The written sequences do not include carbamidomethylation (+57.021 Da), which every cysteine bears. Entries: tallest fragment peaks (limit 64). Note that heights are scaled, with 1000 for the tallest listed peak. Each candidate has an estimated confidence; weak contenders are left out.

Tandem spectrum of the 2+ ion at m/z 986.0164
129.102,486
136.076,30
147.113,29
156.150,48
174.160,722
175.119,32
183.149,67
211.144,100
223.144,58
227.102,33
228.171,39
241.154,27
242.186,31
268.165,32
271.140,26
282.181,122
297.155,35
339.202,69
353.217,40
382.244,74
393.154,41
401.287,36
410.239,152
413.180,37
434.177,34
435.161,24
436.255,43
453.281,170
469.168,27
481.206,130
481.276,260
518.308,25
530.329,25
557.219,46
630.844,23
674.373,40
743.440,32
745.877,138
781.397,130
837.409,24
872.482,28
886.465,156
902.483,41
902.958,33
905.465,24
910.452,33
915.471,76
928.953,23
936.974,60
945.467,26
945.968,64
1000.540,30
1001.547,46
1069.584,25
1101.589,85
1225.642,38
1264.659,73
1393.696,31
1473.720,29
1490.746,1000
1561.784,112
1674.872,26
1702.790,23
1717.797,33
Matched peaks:
m/z 136.08: Imm-Y
m/z 175.12: y(1)+
m/z 183.15: int. PL-CO
m/z 211.14: int. PL
m/z 227.10: int. PE
m/z 282.18: int. APL
m/z 297.16: b(4)+
m/z 339.20: int. GAPL
m/z 353.22: int. APLA
m/z 382.24: a(5)+
m/z 401.29: y(3)+
m/z 410.24: b(5)+
m/z 453.28: a(6)+
m/z 481.28: b(6)+
m/z 530.33: y(4)+
m/z 743.44: y(6)+
m/z 745.88: y(12)++
m/z 781.40: y(13)++
m/z 872.48: y(7)+
m/z 886.47: y(15)++
m/z 1000.54: y(8)+
m/z 1101.59: y(9)+
m/z 1264.66: y(10)+
m/z 1393.70: y(11)+
m/z 1473.72: y(12)-NH3+
m/z 1490.75: y(12)+
m/z 1561.78: y(13)+
m/z 1674.87: y(14)+
Likeliest peptide: AGAPLAPEYTQENVELLR
Match confidence: 99%
Modified residues: none | Elemental formula: C87H139N23O29 | Precursor error: +3.7 ppm | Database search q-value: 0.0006 | Protein: C-1-tetrahydrofolate synthase, cytoplasmic (MIS11, Q59SM8) | Neutral mass: 1970.018 Da | Stretches of unproven order: A1-A3, N13-V14

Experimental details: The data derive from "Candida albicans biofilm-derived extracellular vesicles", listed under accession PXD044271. Source organism: Candida albicans. The protein sample was treated with trypsin for digestion. The instrument used was Q Exactive HF.